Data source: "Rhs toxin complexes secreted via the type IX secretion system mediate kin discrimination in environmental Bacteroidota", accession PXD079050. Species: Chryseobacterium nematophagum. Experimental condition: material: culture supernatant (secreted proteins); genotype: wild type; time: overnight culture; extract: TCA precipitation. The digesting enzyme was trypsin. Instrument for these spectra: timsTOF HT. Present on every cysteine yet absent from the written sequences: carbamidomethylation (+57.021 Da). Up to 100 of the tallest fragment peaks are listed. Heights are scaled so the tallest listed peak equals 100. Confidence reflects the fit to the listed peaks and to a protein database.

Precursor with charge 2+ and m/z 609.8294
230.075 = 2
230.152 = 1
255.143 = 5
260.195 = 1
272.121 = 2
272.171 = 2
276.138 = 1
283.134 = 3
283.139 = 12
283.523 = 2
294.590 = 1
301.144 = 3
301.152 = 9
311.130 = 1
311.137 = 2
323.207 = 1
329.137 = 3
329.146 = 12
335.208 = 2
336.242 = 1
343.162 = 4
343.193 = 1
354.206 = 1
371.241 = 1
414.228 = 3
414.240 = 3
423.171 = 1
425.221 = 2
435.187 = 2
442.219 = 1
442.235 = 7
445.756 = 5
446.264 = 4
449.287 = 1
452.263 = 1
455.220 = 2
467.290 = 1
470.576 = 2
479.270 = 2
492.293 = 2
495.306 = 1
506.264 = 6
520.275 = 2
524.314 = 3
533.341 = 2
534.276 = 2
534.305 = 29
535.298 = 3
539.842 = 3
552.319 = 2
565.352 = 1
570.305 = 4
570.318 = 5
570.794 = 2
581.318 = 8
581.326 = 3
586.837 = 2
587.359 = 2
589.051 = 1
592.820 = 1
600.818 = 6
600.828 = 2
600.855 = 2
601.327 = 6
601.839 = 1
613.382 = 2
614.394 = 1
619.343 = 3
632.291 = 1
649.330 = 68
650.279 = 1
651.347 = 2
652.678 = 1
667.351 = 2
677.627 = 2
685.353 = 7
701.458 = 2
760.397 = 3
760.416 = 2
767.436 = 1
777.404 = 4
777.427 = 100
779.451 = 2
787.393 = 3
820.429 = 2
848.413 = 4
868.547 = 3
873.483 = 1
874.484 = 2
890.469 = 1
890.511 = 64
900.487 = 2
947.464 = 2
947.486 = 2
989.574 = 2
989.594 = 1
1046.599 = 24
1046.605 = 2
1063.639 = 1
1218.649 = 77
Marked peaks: y2 +PR 272.171, y3 +V 371.241, y4 +Y 534.305, y5 +D 649.330, y6 +K 777.427, y7 +I 890.511, y7++ 445.756, y8 +V 989.574, y9 +G 1046.599, y10++ +D 581.318, b3 +GDG 230.075, b4 +V 329.146, b5 +I 442.235, b6 +K 570.318, b7 +D 685.353, b8 +Y 848.413, b9 +V 947.486, y2-NH3 255.143, y6-NH3 760.397, y7-NH3 873.483, b4-H2O 311.137, b6-H2O 552.319, b7-H2O 667.351, a4 301.152, parent-H2O++ 600.818, parent 1218.649, internal KDYV 506.264, internal IKDY 520.275
ID: GDGVIKDYVPR
ID confidence: very high
Other candidates: none found
Modifications: none | Formula: C54H87N15O17 | Mass error: +3.1 ppm | Protein: Gliding motility protein GldN (gldN, A0A3M7LAE5) | Residues: 276-286 | Measured neutral mass: 1217.644 Da | Residues whose order the peaks leave open: P10-R11